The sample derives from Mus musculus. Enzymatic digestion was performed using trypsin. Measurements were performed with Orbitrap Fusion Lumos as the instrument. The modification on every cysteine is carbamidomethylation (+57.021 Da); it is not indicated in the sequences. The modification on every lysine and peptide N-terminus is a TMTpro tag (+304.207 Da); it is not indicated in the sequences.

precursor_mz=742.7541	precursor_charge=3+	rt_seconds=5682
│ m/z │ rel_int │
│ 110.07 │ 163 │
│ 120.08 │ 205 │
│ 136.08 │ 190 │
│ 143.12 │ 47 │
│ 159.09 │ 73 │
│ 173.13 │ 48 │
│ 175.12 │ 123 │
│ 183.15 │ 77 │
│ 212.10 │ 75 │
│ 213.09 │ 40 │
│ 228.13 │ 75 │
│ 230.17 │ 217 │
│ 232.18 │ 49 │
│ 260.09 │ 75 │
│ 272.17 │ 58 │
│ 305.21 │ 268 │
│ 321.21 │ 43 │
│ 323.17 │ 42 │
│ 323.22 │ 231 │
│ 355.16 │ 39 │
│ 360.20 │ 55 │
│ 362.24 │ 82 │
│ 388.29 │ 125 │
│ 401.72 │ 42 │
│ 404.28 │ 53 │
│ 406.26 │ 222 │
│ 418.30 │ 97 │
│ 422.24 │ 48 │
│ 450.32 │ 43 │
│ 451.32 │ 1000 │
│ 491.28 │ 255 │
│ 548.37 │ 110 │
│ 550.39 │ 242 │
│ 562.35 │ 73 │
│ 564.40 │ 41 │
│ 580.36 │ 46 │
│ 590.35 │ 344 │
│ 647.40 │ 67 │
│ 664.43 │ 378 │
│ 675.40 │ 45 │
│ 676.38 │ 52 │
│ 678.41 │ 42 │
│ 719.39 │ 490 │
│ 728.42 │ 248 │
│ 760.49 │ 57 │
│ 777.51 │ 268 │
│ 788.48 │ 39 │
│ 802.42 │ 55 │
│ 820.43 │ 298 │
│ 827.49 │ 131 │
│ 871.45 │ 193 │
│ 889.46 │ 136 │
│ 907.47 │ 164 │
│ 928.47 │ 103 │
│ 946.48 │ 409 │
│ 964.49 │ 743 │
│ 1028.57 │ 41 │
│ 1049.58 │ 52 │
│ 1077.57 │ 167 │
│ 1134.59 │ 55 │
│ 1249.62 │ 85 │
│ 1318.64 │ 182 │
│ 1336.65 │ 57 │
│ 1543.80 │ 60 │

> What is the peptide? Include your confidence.
  GEVETSGIGDSILNVK | firm

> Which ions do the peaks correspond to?
451.32 [y_1] | 964.49 [b_7] | 719.39 [b_4] | 946.48 [b_7-H2O] | 664.43 [y_3] | 590.35 [b_3] | 820.43 [b_5] | 305.21 [whole tag] | 777.51 [y_4] | 491.28 [b_2] | 550.39 [y_2] | 1318.64 [b_11-H2O] | 1077.57 [b_8] | 907.47 [b_6] | 889.46 [b_6-H2O] | 1249.62 [b_10] | 362.24 [b_1] | 228.13 [internal LN] | 260.09 [internal GDS] | 562.35 [a_3] | 647.40 [y_3-NH3] | 760.49 [y_4-NH3] | 1336.65 [b_11] | 802.42 [b_5-H2O] | 1134.59 [b_9] | 1049.58 [a_8]